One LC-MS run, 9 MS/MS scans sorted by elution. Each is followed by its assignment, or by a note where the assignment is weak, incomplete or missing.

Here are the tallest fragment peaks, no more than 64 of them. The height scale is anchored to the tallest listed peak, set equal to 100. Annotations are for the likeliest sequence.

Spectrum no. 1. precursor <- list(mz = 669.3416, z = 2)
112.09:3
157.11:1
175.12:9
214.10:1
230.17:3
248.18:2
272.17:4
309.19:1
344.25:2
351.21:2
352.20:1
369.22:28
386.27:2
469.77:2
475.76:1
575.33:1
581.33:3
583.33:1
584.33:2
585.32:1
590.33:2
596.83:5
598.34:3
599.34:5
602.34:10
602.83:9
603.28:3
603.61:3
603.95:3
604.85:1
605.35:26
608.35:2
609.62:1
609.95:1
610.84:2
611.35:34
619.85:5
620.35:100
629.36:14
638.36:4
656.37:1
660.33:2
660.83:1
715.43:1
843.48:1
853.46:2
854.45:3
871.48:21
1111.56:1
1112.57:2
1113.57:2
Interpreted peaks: y1 +R = 175.12, y2 +P = 272.17, y3 +P = 369.22, b1 +(tmt)-R = 386.27, b3 +TD = 602.34, b4 +L = 715.43, y1-H2O = 157.11, y3-H2O = 351.21, y3-NH3 = 352.20, y6-H3PO4 = 638.36, b3-H2O = 584.33, b3-NH3 = 585.32, b6-H3PO4 = 871.48, precursor-H3PO4(2+) = 620.35, precursor-H2O(2+) = 660.33, precursor-NH3(2+) = 660.83, immonium R-NH3 = 112.09, whole tag = 230.17
Interpretation: (tmt)-RTDLSS(ph)PPR
Probability correct: 90%
Next best: (tmt)-RTDLS(ph)SPPR 5%
The site of the modification is ambiguous.
Share of listed intensity explained: 58% | Protein's organism: Danio rerio | Measured neutral mass: 1336.669 Da

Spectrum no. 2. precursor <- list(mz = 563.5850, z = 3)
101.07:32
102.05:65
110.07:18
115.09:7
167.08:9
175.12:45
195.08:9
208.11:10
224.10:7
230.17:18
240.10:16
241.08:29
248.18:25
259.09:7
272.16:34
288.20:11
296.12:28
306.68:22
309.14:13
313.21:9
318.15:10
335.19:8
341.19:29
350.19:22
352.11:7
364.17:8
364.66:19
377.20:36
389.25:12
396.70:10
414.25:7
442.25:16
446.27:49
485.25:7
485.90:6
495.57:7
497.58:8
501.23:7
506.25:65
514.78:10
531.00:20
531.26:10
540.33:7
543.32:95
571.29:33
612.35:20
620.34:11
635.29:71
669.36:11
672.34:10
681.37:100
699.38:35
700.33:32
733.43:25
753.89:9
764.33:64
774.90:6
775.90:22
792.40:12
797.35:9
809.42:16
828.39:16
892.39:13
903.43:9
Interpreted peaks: y1 +R = 175.12, y2 +L = 288.20, y3 +T = 389.25, y4 +G = 446.27, y5 +P = 543.32, y5(2+) = 272.16, y7 +SS(ph) = 797.35, b1 +(tmt)-M(ox) = 377.20, b2 +E = 506.25, b3 +E = 635.29, b4 +E = 764.33, b5 +Q = 892.39, y6-H3PO4 = 612.35, y6-H3PO4(2+) = 306.68, y7-H3PO4 = 699.38, y7-H3PO4(2+) = 350.19, b2-CH4SO = 442.25, b3-CH4SO = 571.29, b4-CH4SO = 700.33, b5-CH4SO = 828.39, internal EE-H2O = 241.08, internal EE = 259.09, immonium Q = 101.07, immonium E = 102.05, whole tag = 230.17
Interpretation: (tmt)-M(ox)EEEQSS(ph)PGTLR
Probability correct: 98%
Share of listed intensity explained: 60% | Protein's organism: Danio rerio | Measured neutral mass: 1687.733 Da

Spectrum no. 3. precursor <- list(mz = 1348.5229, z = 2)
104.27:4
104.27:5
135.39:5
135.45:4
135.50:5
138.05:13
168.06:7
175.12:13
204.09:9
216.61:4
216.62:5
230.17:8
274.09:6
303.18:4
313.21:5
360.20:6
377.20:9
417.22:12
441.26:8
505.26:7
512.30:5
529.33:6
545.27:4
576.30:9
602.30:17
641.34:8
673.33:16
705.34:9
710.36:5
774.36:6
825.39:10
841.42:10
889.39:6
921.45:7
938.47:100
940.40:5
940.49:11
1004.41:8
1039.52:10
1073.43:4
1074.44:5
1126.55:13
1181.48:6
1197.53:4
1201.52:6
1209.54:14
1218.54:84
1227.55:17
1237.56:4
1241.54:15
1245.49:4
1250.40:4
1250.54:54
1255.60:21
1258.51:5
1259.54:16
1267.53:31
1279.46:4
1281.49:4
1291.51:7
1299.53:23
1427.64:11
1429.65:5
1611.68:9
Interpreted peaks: y1 +R = 175.12, y3 +GA = 303.18, y4 +G = 360.20, y5 +G = 417.22, y6 +Q = 545.27, y7 +G = 602.30, y8 +A = 673.33, y10 +PA = 841.42, y11 +P = 938.47, y12 +T = 1039.52, y13 +S = 1126.55, y14 +E = 1255.60, y16 +GD = 1427.64, b1 +(tmt)-M(ox) = 377.20, b2 +Q = 505.26, b3 +A = 576.30, b4 +E = 705.34, y11-NH3 = 921.45, y18-H3PO4 = 1611.68, b2-CH4SO = 441.26, b3-CH4SO = 512.30, b4-CH4SO = 641.34, b5-H3PO4 = 774.36, b6-H3PO4 = 889.39, b7-H3PO4 = 1004.41, precursor-H3PO4(2+) = 1299.53, whole tag = 230.17
Interpretation: (tmt)-M(ox)QAES(ph)DDS(ph)GDESTPPAAGQGGGAR
Probability correct: 99%
Share of listed intensity explained: 47% | Protein's organism: Danio rerio | Measured neutral mass: 2695.031 Da

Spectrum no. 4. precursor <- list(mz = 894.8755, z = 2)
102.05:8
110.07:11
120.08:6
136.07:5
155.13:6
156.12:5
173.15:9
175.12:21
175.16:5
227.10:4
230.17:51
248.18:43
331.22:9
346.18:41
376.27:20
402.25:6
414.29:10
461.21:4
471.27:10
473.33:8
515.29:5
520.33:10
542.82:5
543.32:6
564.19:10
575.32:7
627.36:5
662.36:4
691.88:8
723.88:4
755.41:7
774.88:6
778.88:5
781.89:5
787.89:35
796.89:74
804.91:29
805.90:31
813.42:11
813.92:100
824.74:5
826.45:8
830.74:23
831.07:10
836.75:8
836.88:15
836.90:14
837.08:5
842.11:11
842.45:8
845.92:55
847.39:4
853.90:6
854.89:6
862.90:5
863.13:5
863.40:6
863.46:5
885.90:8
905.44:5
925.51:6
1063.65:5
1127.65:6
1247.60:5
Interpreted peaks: y1 +R = 175.12, y3 +GN = 346.18, y4 +D = 461.21, b1 +(tmt)-T = 331.22, b2 +A = 402.25, b3-H3PO4 = 471.27, immonium F = 120.08, whole tag = 230.17
Interpretation: (tmt)-TAS(ph)GS(ph)SITSFDGNR
Probability correct: 40%
Next best: (tmt)-TAS(ph)GSS(ph)ITSFDGNR 25%; (tmt)-TAS(ph)GSSITS(ph)FDGNR 10%; (tmt)-TAS(ph)GSSIT(ph)SFDGNR 5%
The site of the modification is ambiguous.
Measured neutral mass: 1787.736 Da

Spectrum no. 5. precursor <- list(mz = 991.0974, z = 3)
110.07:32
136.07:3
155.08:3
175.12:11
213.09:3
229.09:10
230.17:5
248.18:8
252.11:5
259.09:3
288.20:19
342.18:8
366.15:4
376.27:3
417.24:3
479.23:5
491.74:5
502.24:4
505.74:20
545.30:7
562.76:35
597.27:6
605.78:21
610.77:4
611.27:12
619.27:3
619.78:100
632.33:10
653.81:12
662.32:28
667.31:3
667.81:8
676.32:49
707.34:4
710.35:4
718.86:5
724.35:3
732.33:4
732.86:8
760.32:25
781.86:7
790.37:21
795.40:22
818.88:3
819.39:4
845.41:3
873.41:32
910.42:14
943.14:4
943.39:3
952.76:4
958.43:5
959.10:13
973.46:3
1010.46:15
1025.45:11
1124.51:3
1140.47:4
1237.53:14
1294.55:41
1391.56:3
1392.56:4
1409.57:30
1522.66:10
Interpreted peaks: y1 +R = 175.12, y2 +L = 288.20, y3 +E = 417.24, y5 +GA = 545.30, y6 +S = 632.33, y7 +Y = 795.40, y8 +D = 910.42, y9 +D = 1025.45, y10 +D = 1140.47, y11 +P = 1237.53, y11(2+) = 619.27, y12 +G = 1294.55, y13 +D = 1409.57, y14 +I = 1522.66, y13-H2O = 1391.56, b4-H3PO4 = 502.24, b6-H3PO4 = 760.32, b7-H3PO4 = 873.41, b8-H3PO4 = 1010.46, b8-H3PO4(2+) = 505.74, b9-H3PO4 = 1124.51, b9-H3PO4(2+) = 562.76, b10-H3PO4(2+) = 619.78, b11-H3PO4(2+) = 676.32, b12-H3PO4(2+) = 732.86, b13-H3PO4(2+) = 790.37, b14-H3PO4(2+) = 818.88, precursor-H3PO4(3+) = 958.43, internal GP = 155.08, internal PD = 213.09, internal NN = 229.09, internal HN = 252.11, internal EE = 259.09, internal NNL = 342.18, internal HNN = 366.15, internal IHNN = 479.23, immonium H = 110.07, immonium Y = 136.07, b14-H3PO4(2+) M+1 = 819.39, y13-H2O M+1 = 1392.56
Interpretation: (ac)-S(ph)AYREEIHNNLIDGPDDDYSGAELR
Probability correct: 99%
Share of listed intensity explained: 78% | Protein's organism: Danio rerio | Measured neutral mass: 2970.270 Da

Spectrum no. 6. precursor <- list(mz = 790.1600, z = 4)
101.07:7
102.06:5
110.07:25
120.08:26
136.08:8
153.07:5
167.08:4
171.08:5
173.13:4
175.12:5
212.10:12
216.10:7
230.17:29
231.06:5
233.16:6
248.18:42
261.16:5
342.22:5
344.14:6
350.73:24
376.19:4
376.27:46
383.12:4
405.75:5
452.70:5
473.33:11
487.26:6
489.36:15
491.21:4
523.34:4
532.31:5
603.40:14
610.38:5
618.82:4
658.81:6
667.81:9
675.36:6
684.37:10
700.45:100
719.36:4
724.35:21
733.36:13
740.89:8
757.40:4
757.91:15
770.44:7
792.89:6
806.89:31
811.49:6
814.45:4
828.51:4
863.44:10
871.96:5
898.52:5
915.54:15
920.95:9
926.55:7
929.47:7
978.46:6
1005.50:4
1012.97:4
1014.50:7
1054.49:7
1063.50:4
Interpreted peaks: y1 +K(tmt) = 376.27, y2 +L = 489.36, y3 +N = 603.40, y4 +P = 700.45, y4(2+) = 350.73, y5 +Q = 828.51, y6 +S = 915.54, b8(2+) = 733.36, b9(2+) +F = 806.89, b10(2+) +I = 863.44, b11(2+) +D = 920.95, b12(2+) +D = 978.46, y4-NH3(2+) = 342.22, y5-NH3 = 811.49, y6-NH3 = 898.52, b7-H2O(2+) = 667.81, b8-H3PO4(2+) = 684.37, b8-H2O(2+) = 724.35, b9-H3PO4(2+) = 757.91, b10-H3PO4(2+) = 814.45, b11-H3PO4(2+) = 871.96, b12-H3PO4(2+) = 929.47, b13-H2O(2+) = 1012.97, b14-H2O(2+) = 1063.50, internal PN = 212.10, internal SQ = 216.10, internal DD = 231.06, internal IF-CO = 233.16, internal IF = 261.16, internal IDD = 344.14, internal FID = 376.19, internal FIDD = 491.21, immonium Q = 101.07, immonium F = 120.08, immonium Y = 136.08, whole tag = 230.17
Interpretation: (tmt)-K(tmt)YSSC(cam)S(ph)TIFIDDSTVSQPNLK(tmt)
Probability correct: 40%
Next best: (tmt)-K(tmt)YSS(ph)C(cam)STIFIDDSTVSQPNLK(tmt) 25%; (tmt)-K(tmt)YS(ph)SC(cam)STIFIDDSTVSQPNLK(tmt) 20%; (tmt)-K(tmt)YSSC(cam)ST(ph)IFIDDSTVSQPNLK(tmt) 10%
The site of the modification is ambiguous.
Measured neutral mass: 3156.611 Da

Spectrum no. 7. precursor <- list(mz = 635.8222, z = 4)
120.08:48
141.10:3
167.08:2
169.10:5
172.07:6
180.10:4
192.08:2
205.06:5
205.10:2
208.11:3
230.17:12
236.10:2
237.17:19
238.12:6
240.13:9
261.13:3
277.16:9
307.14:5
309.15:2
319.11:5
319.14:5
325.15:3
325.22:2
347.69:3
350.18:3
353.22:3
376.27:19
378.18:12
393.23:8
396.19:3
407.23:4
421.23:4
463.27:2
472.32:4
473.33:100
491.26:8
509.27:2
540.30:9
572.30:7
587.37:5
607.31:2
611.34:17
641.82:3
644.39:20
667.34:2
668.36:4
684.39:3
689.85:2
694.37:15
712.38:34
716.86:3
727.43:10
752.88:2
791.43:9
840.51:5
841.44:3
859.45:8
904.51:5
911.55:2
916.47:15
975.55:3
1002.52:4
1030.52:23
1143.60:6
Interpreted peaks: y1 +K(tmt) = 376.27, y2 +P = 473.33, y2(2+) = 237.17, y3 +N = 587.37, y4 +G = 644.39, y5 +M(ox) = 791.43, y6 +I = 904.51, y7 +A = 975.55, b1 +(tmt)-Y = 393.23, b2 +F = 540.30, b3 +A = 611.34, b4 +T = 712.38, b5 +F = 859.45, b6 +G = 916.47, b7 +N = 1030.52, b8 +L = 1143.60, y5-CH4SO = 727.43, y6-CH4SO = 840.51, y7-CH4SO = 911.55, b4-H2O = 694.37, b5-H2O = 841.44, a4 = 684.39, a7 = 1002.52, internal PA-CO = 141.10, internal PA = 169.10, internal GN = 172.07, internal M(ox)G = 205.06, internal FG = 205.10, internal PAA = 240.13, internal IM(ox) = 261.13, internal M(ox)GN = 319.11, internal FGN = 319.14, internal PAAI = 353.22, immonium F = 120.08, whole tag = 230.17
Interpretation: (tmt)-YFATFGNLSS(ph)PAAIM(ox)GNPK(tmt)
Probability correct: 85%
Next best: (tmt)-YFATFGNLS(ph)SPAAIM(ox)GNPK(tmt) 10%
The site of the modification is ambiguous.
Share of listed intensity explained: 80% | Measured neutral mass: 2539.260 Da

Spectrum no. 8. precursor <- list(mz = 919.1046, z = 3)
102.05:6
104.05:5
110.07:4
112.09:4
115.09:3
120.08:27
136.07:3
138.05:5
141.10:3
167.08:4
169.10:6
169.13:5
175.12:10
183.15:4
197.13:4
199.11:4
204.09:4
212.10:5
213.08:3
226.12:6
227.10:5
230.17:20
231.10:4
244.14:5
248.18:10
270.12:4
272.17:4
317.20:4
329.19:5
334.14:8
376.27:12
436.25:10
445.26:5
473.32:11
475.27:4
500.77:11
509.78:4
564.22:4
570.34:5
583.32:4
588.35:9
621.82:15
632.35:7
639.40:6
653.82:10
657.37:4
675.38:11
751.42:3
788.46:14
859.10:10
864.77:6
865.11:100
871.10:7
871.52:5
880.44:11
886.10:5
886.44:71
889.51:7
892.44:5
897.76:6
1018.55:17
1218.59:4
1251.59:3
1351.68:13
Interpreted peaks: y1 +R = 175.12, b1 +(tmt)-S = 317.20, b3 +GT = 475.27, b4 +L = 588.35, b5 +S = 675.38, b6 +I = 788.46, b7 +T = 889.51, b8 +E = 1018.55, b11 +FAD = 1351.68, y2-H3PO4 = 244.14, y6-H3PO4(2+) = 329.19, y12-H3PO4(2+) = 653.82, b4-H2O = 570.34, b5-H2O = 657.37, precursor-H3PO4(3+) = 886.44, precursor-CH4SO(3+) = 897.76, internal FAD = 334.14, immonium E = 102.05, immonium M = 104.05, immonium R-NH3 = 112.09, immonium F = 120.08, whole tag = 230.17
Interpretation: (tmt)-SGTLSITEFADMLSGNM(ox)SGIRS(ph)R
Probability correct: 98%
Share of listed intensity explained: 44% | Protein's organism: Danio rerio | Measured neutral mass: 2754.292 Da

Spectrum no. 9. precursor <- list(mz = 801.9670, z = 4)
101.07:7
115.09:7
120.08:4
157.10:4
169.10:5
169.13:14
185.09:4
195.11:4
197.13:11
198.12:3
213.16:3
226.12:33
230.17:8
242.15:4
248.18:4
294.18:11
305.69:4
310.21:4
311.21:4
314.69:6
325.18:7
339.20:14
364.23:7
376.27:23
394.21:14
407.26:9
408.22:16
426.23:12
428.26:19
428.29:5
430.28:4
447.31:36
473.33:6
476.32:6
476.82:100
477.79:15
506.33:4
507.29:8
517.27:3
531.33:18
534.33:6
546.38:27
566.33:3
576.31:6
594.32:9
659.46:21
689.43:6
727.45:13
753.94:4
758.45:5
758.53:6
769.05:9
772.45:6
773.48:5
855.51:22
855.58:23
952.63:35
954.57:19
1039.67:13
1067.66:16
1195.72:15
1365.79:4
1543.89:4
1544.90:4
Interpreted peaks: y1 +K(tmt) = 376.27, y2 +A = 447.31, y3 +V = 546.38, y4 +L = 659.46, y5 +V = 758.53, y6 +P = 855.58, y6(2+) = 428.29, y7 +P = 952.63, y7(2+) = 476.82, y8 +S = 1039.67, y11(2+) +PQI = 689.43, y13(2+) +PA = 773.48, b2 +(tmt)-SI = 430.28, b3 +T = 531.33, b5 +PV = 727.45, b6 +Q = 855.51, b7 +V = 954.57, b8 +L = 1067.66, b9 +Q = 1195.72, b11-H3PO4 = 1365.79, internal SP-CO = 157.10, internal PA = 169.10, internal PV-CO = 169.13, internal SP = 185.09, internal PP = 195.11, internal PV = 197.13, internal PQ-CO = 198.12, internal VL = 213.16, internal PQ = 226.12, internal LQ = 242.15, internal PVP = 294.18, internal PVL = 310.21, internal PVQ = 325.18, internal PQI = 339.20, internal PAPQ = 394.21, internal PPVL = 407.26, internal TPVQ = 426.23, internal PPVLV = 506.33, internal PAPQI = 507.29, internal PAPQIS = 594.32, immonium Q = 101.07, whole tag = 230.17
Interpretation: (tmt)-SITPVQVLQTS(ph)PVPAPQISPPVLVAK(tmt)
Probability correct: 90%
Next best: (tmt)-SITPVQVLQT(ph)SPVPAPQISPPVLVAK(tmt) 10%
The site of the modification is ambiguous.
Share of listed intensity explained: 80% | Protein's organism: Danio rerio | Measured neutral mass: 3203.839 Da

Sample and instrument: Taxonomy: Danio rerio. Liver lysis in 8 M urea, trypsin digestion, TMT labelling and pooling, high-pH reverse-phase fractionation into 6 fractions, IMAC phosphopeptide enrichment; nanoLC (EASY-nLC 1000) Q Exactive Plus DDA, HCD. Conditions of this sample: material: liver; extract: IMAC phosphopeptide enrichment; tmt mix: wild type and elovl6 knockout livers. The digesting enzyme was trypsin. Mass spectrometer Q Exactive Plus, fragmentation HCD.